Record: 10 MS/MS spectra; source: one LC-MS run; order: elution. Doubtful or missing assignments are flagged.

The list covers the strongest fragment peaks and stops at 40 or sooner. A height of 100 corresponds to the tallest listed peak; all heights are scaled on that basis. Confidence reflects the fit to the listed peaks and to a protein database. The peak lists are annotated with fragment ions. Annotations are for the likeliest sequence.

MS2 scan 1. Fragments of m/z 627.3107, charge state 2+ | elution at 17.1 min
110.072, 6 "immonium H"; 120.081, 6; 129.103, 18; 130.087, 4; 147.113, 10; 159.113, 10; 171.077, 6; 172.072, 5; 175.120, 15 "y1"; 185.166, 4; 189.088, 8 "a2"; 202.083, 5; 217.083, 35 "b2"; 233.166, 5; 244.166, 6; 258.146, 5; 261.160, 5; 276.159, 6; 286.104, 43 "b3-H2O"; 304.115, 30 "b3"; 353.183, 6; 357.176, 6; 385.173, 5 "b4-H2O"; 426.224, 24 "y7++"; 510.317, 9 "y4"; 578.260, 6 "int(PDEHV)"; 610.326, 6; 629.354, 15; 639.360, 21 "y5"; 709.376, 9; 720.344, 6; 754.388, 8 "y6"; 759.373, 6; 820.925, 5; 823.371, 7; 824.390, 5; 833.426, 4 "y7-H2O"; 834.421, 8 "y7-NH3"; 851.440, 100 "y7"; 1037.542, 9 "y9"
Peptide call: TDSVPDEHVVR (99%)
Observed mass: 1252.607 Da

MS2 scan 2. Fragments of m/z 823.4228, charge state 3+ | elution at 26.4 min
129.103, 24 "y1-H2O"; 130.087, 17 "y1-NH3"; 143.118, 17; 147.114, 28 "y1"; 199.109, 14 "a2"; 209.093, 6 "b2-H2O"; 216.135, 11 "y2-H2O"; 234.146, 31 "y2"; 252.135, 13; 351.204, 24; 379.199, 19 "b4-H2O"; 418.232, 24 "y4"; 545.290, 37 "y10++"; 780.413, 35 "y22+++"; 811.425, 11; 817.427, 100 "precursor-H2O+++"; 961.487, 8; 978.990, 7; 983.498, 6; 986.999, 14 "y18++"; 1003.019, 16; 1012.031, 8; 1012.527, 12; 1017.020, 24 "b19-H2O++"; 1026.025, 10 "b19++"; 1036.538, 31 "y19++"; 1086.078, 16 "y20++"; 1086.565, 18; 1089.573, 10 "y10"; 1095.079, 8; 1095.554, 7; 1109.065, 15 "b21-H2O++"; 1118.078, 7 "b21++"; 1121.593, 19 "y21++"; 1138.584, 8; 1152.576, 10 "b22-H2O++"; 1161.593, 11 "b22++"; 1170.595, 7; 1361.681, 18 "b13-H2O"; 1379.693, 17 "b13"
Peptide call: EPAVVQRPNVSSDAPRPSYPSSK (90%)
Observed mass: 2467.247 Da

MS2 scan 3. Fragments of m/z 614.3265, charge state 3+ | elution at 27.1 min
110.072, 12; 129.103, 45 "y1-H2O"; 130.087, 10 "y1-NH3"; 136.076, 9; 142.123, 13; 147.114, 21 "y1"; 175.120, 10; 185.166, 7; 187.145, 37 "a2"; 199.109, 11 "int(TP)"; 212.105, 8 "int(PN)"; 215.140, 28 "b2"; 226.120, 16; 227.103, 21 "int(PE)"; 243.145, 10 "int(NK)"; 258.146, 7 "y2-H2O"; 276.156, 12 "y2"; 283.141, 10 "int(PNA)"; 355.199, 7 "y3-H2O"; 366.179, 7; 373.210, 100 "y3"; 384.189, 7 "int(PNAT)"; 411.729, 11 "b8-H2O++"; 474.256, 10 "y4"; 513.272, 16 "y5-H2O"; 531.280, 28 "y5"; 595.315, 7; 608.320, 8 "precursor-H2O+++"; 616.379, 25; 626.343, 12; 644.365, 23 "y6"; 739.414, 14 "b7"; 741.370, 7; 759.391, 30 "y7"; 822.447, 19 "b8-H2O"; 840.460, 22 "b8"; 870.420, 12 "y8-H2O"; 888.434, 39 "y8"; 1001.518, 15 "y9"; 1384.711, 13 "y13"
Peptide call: LTNKPNATIEDIGTPEK (99%)
Observed mass: 1839.958 Da

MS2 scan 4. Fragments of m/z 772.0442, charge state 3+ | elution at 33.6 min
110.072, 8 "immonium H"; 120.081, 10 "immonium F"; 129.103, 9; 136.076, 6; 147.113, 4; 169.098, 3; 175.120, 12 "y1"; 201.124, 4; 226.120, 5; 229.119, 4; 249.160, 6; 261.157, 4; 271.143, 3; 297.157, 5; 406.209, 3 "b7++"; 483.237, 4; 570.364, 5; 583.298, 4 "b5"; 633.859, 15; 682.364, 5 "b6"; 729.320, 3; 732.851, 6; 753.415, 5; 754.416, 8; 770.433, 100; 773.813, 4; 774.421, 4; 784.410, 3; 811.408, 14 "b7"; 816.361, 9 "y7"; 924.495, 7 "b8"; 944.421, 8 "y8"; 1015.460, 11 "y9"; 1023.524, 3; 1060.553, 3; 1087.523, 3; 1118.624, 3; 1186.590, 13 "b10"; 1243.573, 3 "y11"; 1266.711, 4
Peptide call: RNPTNVELFDIAQSNSEHSR (99%)
Observed mass: 2313.111 Da

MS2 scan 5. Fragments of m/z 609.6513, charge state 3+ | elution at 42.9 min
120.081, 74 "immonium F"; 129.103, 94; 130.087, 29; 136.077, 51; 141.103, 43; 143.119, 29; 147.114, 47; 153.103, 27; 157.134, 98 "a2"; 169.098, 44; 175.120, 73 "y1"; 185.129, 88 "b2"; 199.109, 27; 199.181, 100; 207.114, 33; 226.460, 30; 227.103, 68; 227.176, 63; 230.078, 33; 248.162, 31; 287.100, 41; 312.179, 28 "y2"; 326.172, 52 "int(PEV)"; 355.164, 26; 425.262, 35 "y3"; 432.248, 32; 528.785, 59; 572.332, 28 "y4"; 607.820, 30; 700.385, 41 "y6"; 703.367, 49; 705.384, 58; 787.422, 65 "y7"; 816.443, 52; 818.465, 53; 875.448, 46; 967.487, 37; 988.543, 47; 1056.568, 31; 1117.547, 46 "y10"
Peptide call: ALTPEVVNSESGAFLHR (99%)
Observed mass: 1825.932 Da

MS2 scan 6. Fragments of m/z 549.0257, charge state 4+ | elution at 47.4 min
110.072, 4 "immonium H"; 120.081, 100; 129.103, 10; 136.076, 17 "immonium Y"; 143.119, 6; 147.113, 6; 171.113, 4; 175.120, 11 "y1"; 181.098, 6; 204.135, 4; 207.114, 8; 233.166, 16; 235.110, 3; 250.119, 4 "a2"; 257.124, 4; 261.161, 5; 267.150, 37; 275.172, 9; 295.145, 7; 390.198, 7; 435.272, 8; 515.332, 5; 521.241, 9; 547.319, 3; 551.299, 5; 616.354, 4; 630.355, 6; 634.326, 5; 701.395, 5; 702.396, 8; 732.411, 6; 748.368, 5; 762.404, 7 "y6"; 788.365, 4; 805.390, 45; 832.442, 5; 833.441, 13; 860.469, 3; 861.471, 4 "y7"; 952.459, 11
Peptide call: NYADSVVQQAGQAVAELHHR (60%)
Observed mass: 2192.074 Da

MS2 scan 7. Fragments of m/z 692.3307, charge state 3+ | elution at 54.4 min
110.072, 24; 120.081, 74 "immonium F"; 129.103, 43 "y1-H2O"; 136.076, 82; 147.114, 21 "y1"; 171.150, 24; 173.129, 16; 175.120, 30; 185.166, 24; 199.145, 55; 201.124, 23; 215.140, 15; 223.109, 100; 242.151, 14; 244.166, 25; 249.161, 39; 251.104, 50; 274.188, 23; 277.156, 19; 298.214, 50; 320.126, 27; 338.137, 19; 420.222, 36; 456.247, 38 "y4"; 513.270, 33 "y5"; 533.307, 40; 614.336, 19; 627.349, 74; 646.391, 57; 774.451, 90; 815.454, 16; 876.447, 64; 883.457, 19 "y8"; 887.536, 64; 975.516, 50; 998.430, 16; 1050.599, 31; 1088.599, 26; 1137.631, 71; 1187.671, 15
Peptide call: FSDEIGEEATIEQIGPPDK (60%)
Observed mass: 2073.970 Da

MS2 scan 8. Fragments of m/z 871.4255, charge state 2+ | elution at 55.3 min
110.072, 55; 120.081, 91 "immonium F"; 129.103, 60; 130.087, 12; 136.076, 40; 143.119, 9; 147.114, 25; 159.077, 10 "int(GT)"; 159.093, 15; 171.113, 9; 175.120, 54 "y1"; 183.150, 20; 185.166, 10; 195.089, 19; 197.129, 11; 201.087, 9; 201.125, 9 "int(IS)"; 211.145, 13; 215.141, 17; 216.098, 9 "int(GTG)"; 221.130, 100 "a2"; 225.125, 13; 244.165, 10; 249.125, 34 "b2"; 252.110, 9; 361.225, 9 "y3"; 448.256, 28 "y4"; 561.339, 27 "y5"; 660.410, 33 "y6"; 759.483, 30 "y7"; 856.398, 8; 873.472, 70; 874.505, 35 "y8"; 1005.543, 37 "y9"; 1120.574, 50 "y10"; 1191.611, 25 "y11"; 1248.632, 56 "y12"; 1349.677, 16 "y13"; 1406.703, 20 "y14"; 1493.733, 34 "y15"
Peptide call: TFSGTGADMDVVISSVR (99%)
Observed mass: 1740.836 Da

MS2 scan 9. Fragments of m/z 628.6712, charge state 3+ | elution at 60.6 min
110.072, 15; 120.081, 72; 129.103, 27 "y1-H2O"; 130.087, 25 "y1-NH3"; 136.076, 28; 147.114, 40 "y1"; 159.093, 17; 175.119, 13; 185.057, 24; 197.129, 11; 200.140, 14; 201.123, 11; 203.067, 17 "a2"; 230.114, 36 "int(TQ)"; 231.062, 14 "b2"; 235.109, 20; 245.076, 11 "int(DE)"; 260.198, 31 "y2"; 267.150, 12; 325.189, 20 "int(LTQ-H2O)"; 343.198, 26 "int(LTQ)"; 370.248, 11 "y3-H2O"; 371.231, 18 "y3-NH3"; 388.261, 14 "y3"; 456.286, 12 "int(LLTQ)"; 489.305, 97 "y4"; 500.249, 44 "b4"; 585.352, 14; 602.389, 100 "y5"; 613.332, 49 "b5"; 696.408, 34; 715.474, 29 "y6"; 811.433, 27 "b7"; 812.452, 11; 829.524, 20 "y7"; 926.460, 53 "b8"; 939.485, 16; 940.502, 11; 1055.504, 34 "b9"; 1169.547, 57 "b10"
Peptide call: DDLRLPTDENLLTQIK (99%)
Observed mass: 1882.992 Da

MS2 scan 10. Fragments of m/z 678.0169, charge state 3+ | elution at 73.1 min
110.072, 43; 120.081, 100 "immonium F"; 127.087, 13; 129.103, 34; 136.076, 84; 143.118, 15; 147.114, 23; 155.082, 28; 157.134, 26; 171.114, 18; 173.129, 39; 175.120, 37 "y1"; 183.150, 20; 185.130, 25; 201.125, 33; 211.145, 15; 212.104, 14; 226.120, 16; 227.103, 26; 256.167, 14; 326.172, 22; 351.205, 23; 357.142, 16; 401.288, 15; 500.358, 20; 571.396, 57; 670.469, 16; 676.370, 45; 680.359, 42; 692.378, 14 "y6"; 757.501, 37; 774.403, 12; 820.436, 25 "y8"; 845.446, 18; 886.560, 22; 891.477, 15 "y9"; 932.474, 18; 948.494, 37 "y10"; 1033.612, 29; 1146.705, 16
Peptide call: NTIEDEAVVLGAGAFEVAAR (90%)
Observed mass: 2031.029 Da
Likely co-fragmented peptide: NPIFNHYLFESVAVLIR (3+), giving b2 212.104, y3 401.288, y4 500.358, y5 571.396, y6 670.469, y7 757.501, y9 1033.612

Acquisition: Digestion was done with trypsin. The fragmentation method was HCD.